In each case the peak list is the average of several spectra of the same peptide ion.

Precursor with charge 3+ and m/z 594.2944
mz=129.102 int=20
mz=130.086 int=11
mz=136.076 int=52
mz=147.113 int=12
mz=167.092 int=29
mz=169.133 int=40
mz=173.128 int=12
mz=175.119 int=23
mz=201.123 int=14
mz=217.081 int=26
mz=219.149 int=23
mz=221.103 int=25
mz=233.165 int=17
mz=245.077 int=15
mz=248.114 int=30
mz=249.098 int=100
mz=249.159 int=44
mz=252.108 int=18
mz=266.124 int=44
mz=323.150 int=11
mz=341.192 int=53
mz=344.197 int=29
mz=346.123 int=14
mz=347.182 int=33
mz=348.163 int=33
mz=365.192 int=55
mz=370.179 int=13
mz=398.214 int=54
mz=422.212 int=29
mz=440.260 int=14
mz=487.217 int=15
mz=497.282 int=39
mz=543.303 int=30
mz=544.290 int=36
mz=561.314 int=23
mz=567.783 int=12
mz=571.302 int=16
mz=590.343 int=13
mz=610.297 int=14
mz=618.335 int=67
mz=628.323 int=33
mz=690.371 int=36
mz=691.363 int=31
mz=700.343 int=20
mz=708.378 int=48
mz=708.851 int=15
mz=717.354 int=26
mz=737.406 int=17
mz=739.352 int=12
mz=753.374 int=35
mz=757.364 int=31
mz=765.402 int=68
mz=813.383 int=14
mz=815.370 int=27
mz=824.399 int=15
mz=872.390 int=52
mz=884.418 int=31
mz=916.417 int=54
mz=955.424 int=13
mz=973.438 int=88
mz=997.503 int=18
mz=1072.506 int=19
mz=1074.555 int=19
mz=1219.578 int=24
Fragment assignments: y1 +K (147.113), y3 +GH (341.192), y4 +V (440.260), y12^2+ (708.851), b2 +QH (266.124), b3 +V (365.192), b5 +PV (561.314), b6 +F (708.378), y1-H2O (129.102), y1-NH3 (130.086), b2-H2O (248.114), b2-NH3 (249.098), b3-H2O (347.182), b3-NH3 (348.163), b5-H2O (543.303), b5-NH3 (544.290), b6-H2O (690.371), internal PVF (344.197), b6-H2O isotope (691.363)
Leading candidate: QHVPVFVT[Acetyl]DEM[Oxidation]VGHK (99%)
Molecular formula: C79H121N21O24S
Intensity explained: 34%
Backbone bonds with an ion: 7 of 14
From protein: Small ribosomal subunit protein uS19 (rpsS, P0A7U3)
Taxon: Escherichia coli

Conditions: Organism of origin: Escherichia coli. Peptide fragmentation: HCD.